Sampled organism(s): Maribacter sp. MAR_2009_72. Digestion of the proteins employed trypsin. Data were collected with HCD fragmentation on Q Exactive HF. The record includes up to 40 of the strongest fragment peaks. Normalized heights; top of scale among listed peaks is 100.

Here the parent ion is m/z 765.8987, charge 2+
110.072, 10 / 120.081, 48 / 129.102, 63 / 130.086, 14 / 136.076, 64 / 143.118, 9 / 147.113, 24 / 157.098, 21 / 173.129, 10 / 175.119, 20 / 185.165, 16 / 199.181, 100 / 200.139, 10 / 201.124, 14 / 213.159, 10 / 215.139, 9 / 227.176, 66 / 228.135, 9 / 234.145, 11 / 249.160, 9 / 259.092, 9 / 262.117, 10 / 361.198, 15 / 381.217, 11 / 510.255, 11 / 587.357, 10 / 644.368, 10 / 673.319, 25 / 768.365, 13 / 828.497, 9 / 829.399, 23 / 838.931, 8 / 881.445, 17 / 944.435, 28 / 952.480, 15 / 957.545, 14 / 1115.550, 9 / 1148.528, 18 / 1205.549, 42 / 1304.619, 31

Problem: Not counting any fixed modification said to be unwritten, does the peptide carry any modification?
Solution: No, none.

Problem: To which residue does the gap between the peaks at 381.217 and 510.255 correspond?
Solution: The match is glutamate (E): gap 129.038, residue mass 129.043.

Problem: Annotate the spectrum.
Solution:
- 147.113: y1
- 234.145: y2
- 381.217: y3
- 510.255: y4
- 673.319: y5
- 944.435: y8
- 1148.528: y10
- 1205.549: y11
- 1304.619: y12
- 227.176: b2
- 587.357: b6
- 129.102: y1-H2O
- 130.086: y1-NH3
- 199.181: a2
- 157.098: int VG
- 185.165: int IV-CO
- 213.159: int IV
- 262.117: int GGF
- 120.081: imm F
- 136.076: imm Y

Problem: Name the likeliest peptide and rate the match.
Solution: LIVGGFDGVYEFSK - 0.99

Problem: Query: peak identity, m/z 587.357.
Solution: You are looking at b6 at m/z 587.357, which corresponds to the first 6 residues (LIVGGF), charge 1+.

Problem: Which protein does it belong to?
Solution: Lysine--tRNA ligase (lysS, A0ABY0TZG1, Maribacter dokdonensis), residues 241 to 254; it is shared, with other genes numbering 1.